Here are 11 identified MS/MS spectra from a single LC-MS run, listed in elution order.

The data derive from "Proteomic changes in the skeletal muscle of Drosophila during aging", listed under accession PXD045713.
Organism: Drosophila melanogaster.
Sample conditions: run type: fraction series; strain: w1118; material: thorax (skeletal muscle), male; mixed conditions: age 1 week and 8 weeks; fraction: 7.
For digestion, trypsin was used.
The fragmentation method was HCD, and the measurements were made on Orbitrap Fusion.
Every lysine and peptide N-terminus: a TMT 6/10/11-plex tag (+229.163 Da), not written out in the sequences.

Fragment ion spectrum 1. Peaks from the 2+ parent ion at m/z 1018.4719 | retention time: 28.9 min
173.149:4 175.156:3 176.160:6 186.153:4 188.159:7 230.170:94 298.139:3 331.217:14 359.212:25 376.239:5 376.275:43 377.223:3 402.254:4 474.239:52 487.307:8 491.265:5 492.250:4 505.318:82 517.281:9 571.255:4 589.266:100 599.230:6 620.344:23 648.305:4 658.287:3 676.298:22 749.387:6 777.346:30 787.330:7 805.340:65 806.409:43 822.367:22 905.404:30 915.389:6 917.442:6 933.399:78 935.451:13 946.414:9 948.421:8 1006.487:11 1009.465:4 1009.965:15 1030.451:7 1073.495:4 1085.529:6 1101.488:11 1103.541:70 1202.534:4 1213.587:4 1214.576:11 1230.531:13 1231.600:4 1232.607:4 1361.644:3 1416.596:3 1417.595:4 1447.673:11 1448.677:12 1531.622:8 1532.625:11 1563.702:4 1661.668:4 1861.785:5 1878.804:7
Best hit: EDDSEQPAEGEDEK
Estimated probability: 99%
Alternative assignments: none
Share of listed intensity explained: 89%
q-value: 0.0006
Measured neutral mass: 2034.929 Da
Labelled peaks: 230.170 [cleaved tag], 298.139 [int(PAE)], 331.217 [a1], 359.212 [b1], 376.275 [y1], 474.239 [b2], 487.307 [y2-H2O], 505.318 [y2], 571.255 [b3-H2O], 589.266 [b3], 599.230 [int(PAEGED)], 620.344 [y3], 648.305 [a4], 658.287 [b4-H2O], 676.298 [b4], 749.387 [y4], 777.346 [a5], 787.330 [b5-H2O], 805.340 [b5], 806.409 [y5], 905.404 [a6], 915.389 [b6-H2O], 917.442 [y6-H2O], 933.399 [b6], 935.451 [y6], 1006.487 [y7], 1009.465 [precursor-H2O++], 1009.965 [precursor-NH3++], 1030.451 [b7], 1073.495 [a8], 1085.529 [y8-H2O], 1101.488 [b8], 1103.541 [y8], 1202.534 [a9], 1213.587 [y9-H2O], 1214.576 [y9-NH3], 1230.531 [b9], 1231.600 [y9], 1232.607 [y9 iso1], 1416.596 [b11], 1417.595 [b11 iso1], 1447.673 [y11], 1448.677 [y11 iso1], 1531.622 [b12], 1532.625 [b12 iso1]

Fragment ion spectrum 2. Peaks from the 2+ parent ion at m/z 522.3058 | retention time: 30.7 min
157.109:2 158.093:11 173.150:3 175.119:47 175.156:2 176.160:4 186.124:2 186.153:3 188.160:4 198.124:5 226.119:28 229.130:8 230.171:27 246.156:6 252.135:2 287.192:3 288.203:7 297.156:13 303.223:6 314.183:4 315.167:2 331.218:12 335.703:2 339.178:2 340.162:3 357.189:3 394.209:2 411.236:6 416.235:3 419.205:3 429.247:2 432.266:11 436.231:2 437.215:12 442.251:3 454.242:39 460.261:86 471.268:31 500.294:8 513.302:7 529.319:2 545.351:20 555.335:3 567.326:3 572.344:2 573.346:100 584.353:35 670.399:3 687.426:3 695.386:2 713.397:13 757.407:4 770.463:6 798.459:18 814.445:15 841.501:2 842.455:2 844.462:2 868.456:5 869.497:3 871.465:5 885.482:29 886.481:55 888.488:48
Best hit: TEIPQAR
Estimated probability: 99%
Alternative assignments: none
Share of listed intensity explained: 69%
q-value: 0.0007
Measured neutral mass: 1042.597 Da
Labelled peaks: 157.109 [y1-H2O], 158.093 [y1-NH3], 175.119 [y1], 198.124 [int(PQ-CO)], 226.119 [int(PQ)], 229.130 [y2-NH3], 230.171 [cleaved tag], 246.156 [y2], 297.156 [int(PQA)], 303.223 [a1], 331.218 [b1], 357.189 [y3-NH3], 432.266 [a2], 442.251 [b2-H2O], 454.242 [y4-NH3], 460.261 [b2], 471.268 [y4], 513.302 [precursor-H2O++], 545.351 [a3], 555.335 [b3-H2O], 567.326 [y5-NH3], 573.346 [b3], 584.353 [y5], 670.399 [b4], 695.386 [y6-H2O], 713.397 [y6], 770.463 [a5], 798.459 [b5], 841.501 [a6], 869.497 [b6]

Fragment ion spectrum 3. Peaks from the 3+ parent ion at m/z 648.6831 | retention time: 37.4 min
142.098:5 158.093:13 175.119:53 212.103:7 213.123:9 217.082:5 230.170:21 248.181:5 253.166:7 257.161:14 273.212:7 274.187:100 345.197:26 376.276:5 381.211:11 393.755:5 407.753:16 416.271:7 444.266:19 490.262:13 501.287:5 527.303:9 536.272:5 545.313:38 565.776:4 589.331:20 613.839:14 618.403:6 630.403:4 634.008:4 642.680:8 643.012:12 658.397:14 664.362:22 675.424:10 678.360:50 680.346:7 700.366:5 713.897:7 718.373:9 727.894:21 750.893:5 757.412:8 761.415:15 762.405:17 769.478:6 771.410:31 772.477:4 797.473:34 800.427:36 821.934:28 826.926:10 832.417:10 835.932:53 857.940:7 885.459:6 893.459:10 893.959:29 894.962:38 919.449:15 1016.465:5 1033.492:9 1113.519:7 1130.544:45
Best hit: DVTLRPNSNEVSEVR
Estimated probability: 99%
Alternative assignments: none
Share of listed intensity explained: 75%
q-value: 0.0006
Measured neutral mass: 1943.027 Da
Labelled peaks: 158.093 [y1-NH3], 175.119 [y1], 212.103 [int(PN)], 217.082 [int(SE)], 230.170 [cleaved tag], 257.161 [y2-NH3], 274.187 [y2], 345.197 [b1], 407.753 [b5++], 416.271 [a2], 444.266 [b2], 490.262 [y4], 527.303 [b3-H2O], 545.313 [b3], 565.776 [y10++], 589.331 [y5], 613.839 [b9++], 630.403 [a4], 642.680 [precursor-H2O+++], 643.012 [precursor-NH3+++], 658.397 [b4], 678.360 [b10++], 700.366 [y12++], 718.373 [y6], 727.894 [b11++], 750.893 [y13++], 762.405 [b12-H2O++], 771.410 [b12++], 797.473 [b5-NH3], 800.427 [y14++], 826.926 [b13-H2O++], 832.417 [y7], 835.932 [b13++], 885.459 [b14++], 919.449 [y8], 1016.465 [y9-NH3], 1033.492 [y9], 1113.519 [y10-NH3], 1130.544 [y10]

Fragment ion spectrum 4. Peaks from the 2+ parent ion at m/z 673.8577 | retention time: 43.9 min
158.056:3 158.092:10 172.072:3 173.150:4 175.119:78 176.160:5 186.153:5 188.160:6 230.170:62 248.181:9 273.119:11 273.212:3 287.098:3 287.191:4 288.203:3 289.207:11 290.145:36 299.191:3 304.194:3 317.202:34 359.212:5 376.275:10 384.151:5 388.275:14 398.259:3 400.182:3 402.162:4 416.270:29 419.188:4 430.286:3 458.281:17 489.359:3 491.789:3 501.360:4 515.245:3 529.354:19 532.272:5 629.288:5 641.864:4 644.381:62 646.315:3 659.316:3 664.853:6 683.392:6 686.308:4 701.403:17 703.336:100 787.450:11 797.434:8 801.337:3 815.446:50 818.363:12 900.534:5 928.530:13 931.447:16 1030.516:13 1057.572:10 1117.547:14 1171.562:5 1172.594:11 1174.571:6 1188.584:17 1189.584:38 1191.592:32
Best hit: SVLDGNLEDR
Estimated probability: 99%
Alternative assignments: none
Share of listed intensity explained: 77%
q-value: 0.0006
Measured neutral mass: 1345.701 Da
Labelled peaks: 158.092 [y1-NH3], 172.072 [int(GN)], 175.119 [y1], 230.170 [cleaved tag], 273.119 [y2-NH3], 287.098 [int(DGN)], 289.207 [a1], 290.145 [y2], 317.202 [b1], 388.275 [a2], 398.259 [b2-H2O], 400.182 [int(LDGN)], 402.162 [y3-NH3], 416.270 [b2], 419.188 [y3], 501.360 [a3], 515.245 [y4-NH3], 529.354 [b3], 532.272 [y4], 629.288 [y5-NH3], 644.381 [b4], 646.315 [y5], 664.853 [precursor-H2O++], 683.392 [b5-H2O], 686.308 [y6-NH3], 701.403 [b5], 703.336 [y6], 787.450 [a6], 797.434 [b6-H2O], 801.337 [y7-NH3], 815.446 [b6], 818.363 [y7], 900.534 [a7], 928.530 [b7], 931.447 [y8], 1030.516 [y9], 1057.572 [b8], 1172.594 [b9]

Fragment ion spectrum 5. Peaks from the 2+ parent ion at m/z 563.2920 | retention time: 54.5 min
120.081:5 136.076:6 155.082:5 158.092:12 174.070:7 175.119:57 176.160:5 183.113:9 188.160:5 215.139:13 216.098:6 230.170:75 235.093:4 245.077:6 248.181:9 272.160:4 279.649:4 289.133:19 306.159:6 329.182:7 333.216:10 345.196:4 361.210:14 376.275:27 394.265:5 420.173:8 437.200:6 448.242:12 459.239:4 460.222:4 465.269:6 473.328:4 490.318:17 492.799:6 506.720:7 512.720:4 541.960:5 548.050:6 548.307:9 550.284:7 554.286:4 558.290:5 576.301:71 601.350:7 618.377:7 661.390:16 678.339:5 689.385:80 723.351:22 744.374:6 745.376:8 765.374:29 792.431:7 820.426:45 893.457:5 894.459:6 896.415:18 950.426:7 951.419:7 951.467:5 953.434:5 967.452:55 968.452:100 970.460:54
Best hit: MSQLMMR
Estimated probability: 99%
Alternative assignments: none
Share of listed intensity explained: 52%
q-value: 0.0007
Measured neutral mass: 1124.569 Da
Labelled peaks: 158.092 [y1-NH3], 175.119 [y1], 216.098 [int(SQ)], 230.170 [cleaved tag], 289.133 [y2-NH3], 306.159 [y2], 329.182 [int(SQL)], 333.216 [a1], 361.210 [b1], 420.173 [y3-NH3], 437.200 [y3], 448.242 [b2], 460.222 [int(SQLM)], 548.307 [a3], 550.284 [y4], 554.286 [precursor-H2O++], 558.290 [b3-H2O], 576.301 [b3], 661.390 [a4], 678.339 [y5], 689.385 [b4], 765.374 [y6], 792.431 [a5], 820.426 [b5], 951.467 [b6]

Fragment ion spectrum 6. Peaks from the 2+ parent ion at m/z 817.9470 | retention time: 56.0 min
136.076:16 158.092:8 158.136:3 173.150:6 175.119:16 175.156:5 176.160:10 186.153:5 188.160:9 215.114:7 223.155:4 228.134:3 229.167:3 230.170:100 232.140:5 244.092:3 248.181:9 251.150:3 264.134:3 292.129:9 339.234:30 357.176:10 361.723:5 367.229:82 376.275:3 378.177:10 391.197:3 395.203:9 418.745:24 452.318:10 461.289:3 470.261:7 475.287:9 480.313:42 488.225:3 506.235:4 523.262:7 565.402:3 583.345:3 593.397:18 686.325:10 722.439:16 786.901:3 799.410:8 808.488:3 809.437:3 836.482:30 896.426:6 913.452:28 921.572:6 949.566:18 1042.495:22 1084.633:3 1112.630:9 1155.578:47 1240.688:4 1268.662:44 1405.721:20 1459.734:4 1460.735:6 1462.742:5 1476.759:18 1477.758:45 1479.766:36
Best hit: HIIENLYQYGR
Estimated probability: 99%
Alternative assignments: none
Share of listed intensity explained: 77%
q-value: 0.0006
Measured neutral mass: 1633.879 Da
Labelled peaks: 136.076 [Imm-Y], 158.092 [y1-NH3], 175.119 [y1], 215.114 [y2-NH3], 228.134 [int(NL)], 230.170 [cleaved tag], 232.140 [y2], 244.092 [int(EN)], 264.134 [int(YQ-CO)], 292.129 [int(YQ)], 339.234 [a1], 357.176 [int(IEN)], 367.229 [b1], 378.177 [y3-NH3], 391.197 [int(NLY)], 395.203 [y3], 418.745 [b5++], 452.318 [a2], 470.261 [int(IIEN)], 475.287 [b6++], 480.313 [b2], 506.235 [y4-NH3], 523.262 [y4], 565.402 [a3], 593.397 [b3], 686.325 [y5], 722.439 [b4], 799.410 [y6], 808.488 [a5], 809.437 [precursor-NH3++], 836.482 [b5], 896.426 [y7-NH3], 913.452 [y7], 921.572 [a6], 949.566 [b6], 1042.495 [y8], 1084.633 [a7], 1112.630 [b7], 1155.578 [y9], 1240.688 [b8], 1268.662 [y10]

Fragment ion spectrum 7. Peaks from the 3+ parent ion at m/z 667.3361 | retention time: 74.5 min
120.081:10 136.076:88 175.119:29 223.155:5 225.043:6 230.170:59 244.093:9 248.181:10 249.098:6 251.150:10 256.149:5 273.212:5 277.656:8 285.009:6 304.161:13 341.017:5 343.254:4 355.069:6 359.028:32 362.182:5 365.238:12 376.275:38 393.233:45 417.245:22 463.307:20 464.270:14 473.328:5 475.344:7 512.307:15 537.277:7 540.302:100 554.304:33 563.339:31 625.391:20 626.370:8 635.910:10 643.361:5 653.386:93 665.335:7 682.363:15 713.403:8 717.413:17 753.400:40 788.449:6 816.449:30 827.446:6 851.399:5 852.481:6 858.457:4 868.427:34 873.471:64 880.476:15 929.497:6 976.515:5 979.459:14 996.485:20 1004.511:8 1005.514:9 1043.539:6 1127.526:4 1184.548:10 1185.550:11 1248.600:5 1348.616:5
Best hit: YFIYGMQDAQHLER
Estimated probability: 99%
Alternative assignments: none
Share of listed intensity explained: 74%
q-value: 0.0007
Measured neutral mass: 1998.986 Da
Labelled peaks: 120.081 [Imm-F], 136.076 [Imm-Y], 175.119 [y1], 223.155 [int(HL-CO)], 230.170 [cleaved tag], 244.093 [int(QD)], 251.150 [int(HL)], 277.656 [y4++], 304.161 [y2], 365.238 [a1], 393.233 [b1], 417.245 [y3], 512.307 [a2], 537.277 [y4-NH3], 540.302 [b2], 554.304 [y4], 625.391 [a3], 653.386 [b3], 665.335 [y5-NH3], 682.363 [y5], 753.400 [y6], 788.449 [a4], 816.449 [b4], 851.399 [y7-NH3], 868.427 [y7], 873.471 [b5], 976.515 [a6], 979.459 [y8-NH3], 996.485 [y8], 1004.511 [b6], 1005.514 [b6 iso1], 1127.526 [y9], 1184.548 [y10], 1185.550 [y10 iso1]
Probable co-eluting peptide: YAVPGYYMNSYSK [z=3] - 376.275 [y1], 463.307 [y2], 464.270 [b2], 563.339 [b3], 626.370 [y3], 713.403 [y4], 717.413 [b5], 827.446 [y5], 880.476 [b6], 1043.539 [b7]

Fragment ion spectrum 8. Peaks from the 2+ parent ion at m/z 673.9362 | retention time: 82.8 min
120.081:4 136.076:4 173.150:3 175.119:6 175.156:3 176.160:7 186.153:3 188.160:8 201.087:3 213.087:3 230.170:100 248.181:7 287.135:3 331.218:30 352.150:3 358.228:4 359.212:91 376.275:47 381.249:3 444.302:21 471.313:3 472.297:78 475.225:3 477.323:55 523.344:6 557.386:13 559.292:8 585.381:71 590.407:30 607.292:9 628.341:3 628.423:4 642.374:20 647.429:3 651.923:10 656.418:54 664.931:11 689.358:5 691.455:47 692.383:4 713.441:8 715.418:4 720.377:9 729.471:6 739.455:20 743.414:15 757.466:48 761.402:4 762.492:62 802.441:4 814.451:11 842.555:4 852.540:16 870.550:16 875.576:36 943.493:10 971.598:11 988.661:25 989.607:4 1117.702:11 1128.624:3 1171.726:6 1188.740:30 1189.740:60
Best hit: ELLATITK
Estimated probability: 99%
Alternative assignments: none
Share of listed intensity explained: 74%
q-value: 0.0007
Measured neutral mass: 1345.858 Da
Labelled peaks: 230.170 [cleaved tag], 331.218 [a1], 359.212 [b1], 376.275 [y1], 444.302 [a2], 472.297 [b2], 477.323 [y2], 557.386 [a3], 585.381 [b3], 590.407 [y3], 628.423 [a4], 656.418 [b4], 664.931 [precursor-H2O++], 691.455 [y4], 729.471 [a5], 739.455 [b5-H2O], 757.466 [b5], 762.492 [y5], 842.555 [a6], 852.540 [b6-H2O], 870.550 [b6], 875.576 [y6], 971.598 [b7], 988.661 [y7]

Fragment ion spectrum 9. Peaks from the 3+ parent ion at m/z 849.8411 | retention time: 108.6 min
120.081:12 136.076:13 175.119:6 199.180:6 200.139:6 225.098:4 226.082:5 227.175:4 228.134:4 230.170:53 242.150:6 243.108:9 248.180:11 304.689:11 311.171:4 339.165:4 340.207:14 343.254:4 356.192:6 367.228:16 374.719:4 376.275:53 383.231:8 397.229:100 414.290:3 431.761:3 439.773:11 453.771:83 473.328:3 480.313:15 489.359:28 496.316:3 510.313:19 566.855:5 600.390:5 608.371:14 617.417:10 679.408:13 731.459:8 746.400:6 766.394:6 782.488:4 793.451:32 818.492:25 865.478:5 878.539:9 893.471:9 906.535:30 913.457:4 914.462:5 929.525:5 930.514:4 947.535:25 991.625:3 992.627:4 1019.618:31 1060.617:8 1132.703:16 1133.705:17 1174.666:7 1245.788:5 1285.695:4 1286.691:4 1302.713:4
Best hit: HLQANLLLIQNIESNQLK
Estimated probability: 99%
Alternative assignments: none
Share of listed intensity explained: 84%
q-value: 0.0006
Measured neutral mass: 2546.501 Da
Labelled peaks: 199.180 [int(LL-CO)], 200.139 [int(NL-CO)], 227.175 [int(LL)], 228.134 [int(NL)], 230.170 [cleaved tag], 242.150 [int(LQ)], 243.108 [int(QN)], 304.689 [b3++], 340.207 [b4++], 356.192 [int(IQN)], 367.228 [b1], 376.275 [y1], 397.229 [b5++], 453.771 [b6++], 480.313 [b2], 489.359 [y2], 510.313 [b7++], 566.855 [b8++], 600.390 [y3-NH3], 608.371 [b3], 617.417 [y3], 679.408 [b4], 731.459 [y4], 793.451 [b5], 818.492 [y5], 878.539 [a6], 906.535 [b6], 929.525 [y6-H2O], 930.514 [y6-NH3], 947.535 [y6], 991.625 [a7], 992.627 [a7 iso1], 1019.618 [b7], 1060.617 [y7], 1132.703 [b8], 1133.705 [b8 iso1], 1174.666 [y8], 1245.788 [b9], 1285.695 [y9-NH3], 1286.691 [y9-NH3 iso1], 1302.713 [y9]

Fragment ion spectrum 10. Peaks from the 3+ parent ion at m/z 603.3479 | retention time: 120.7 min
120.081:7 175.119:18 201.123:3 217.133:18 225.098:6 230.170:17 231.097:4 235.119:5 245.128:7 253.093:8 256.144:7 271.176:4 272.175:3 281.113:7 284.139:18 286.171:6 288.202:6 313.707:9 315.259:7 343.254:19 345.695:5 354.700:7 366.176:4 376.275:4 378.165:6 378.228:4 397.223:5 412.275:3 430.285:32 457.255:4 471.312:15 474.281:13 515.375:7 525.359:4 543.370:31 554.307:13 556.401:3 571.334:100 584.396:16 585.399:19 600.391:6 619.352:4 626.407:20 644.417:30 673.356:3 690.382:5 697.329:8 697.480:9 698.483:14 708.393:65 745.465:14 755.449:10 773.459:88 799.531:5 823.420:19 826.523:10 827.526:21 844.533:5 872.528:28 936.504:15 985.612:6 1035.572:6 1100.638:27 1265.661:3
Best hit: LSITEVLDHPWIR
Estimated probability: 99%
Alternative assignments: none
Share of listed intensity explained: 77%
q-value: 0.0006
Measured neutral mass: 1807.022 Da
Labelled peaks: 175.119 [y1], 201.123 [int(SI)], 225.098 [int(DH-CO)], 230.170 [cleaved tag], 231.097 [int(TE)], 235.119 [int(HP)], 253.093 [int(DH)], 256.144 [int(PW-CO)], 271.176 [y2-NH3], 284.139 [int(PW)], 286.171 [y4++], 288.202 [y2], 315.259 [a1], 343.254 [b1], 354.700 [y5++], 366.176 [int(LDH)], 397.223 [int(PWI)], 412.275 [b2-H2O], 430.285 [b2], 457.255 [y3-NH3], 474.281 [y3], 515.375 [a3], 525.359 [b3-H2O], 543.370 [b3], 554.307 [y4-NH3], 571.334 [y4], 619.352 [b9++], 626.407 [b4-H2O], 644.417 [b4], 708.393 [y5], 745.465 [a5], 755.449 [b5-H2O], 773.459 [b5], 823.420 [y6], 844.533 [a6], 872.528 [b6], 936.504 [y7], 985.612 [b7], 1035.572 [y8], 1100.638 [b8], 1265.661 [y10]

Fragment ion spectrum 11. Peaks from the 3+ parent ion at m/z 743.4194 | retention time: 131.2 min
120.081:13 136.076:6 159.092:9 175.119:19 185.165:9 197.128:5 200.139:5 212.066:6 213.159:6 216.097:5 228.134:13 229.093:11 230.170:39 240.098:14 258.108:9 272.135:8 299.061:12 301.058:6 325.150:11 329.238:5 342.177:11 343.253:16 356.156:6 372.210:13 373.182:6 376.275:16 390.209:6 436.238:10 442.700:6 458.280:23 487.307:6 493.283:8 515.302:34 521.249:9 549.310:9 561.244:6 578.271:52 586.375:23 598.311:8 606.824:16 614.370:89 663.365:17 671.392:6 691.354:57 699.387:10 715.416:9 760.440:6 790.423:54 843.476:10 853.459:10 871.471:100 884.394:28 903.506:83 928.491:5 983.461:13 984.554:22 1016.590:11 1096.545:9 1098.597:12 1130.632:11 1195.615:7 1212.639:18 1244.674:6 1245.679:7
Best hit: IDGVEQLNNILVIGMTNR
Estimated probability: 90%
Alternative assignments: none
Share of listed intensity explained: 76%
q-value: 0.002
Measured neutral mass: 2227.236 Da
Labelled peaks: 175.119 [y1], 185.165 [int(LV-CO)], 200.139 [int(LN-CO)], 213.159 [int(LV)], 216.097 [int(TN)], 228.134 [int(LN)], 229.093 [int(NN)], 230.170 [cleaved tag], 240.098 [int(EQ-H2O)], 258.108 [int(EQ)], 272.135 [y2-NH3], 342.177 [int(LNN)], 343.253 [b1], 373.182 [y3-NH3], 390.209 [y3], 458.280 [b2], 487.307 [a3], 515.302 [b3], 521.249 [y4], 561.244 [y5-NH3], 578.271 [y5], 586.375 [a4], 614.370 [b4], 691.354 [y6], 790.423 [y7], 843.476 [a6], 853.459 [b6-H2O], 871.471 [b6], 903.506 [y8], 984.554 [b7], 1016.590 [y9], 1098.597 [b8], 1130.632 [y10], 1195.615 [b9-NH3], 1212.639 [b9], 1244.674 [y11], 1245.679 [y11 iso1]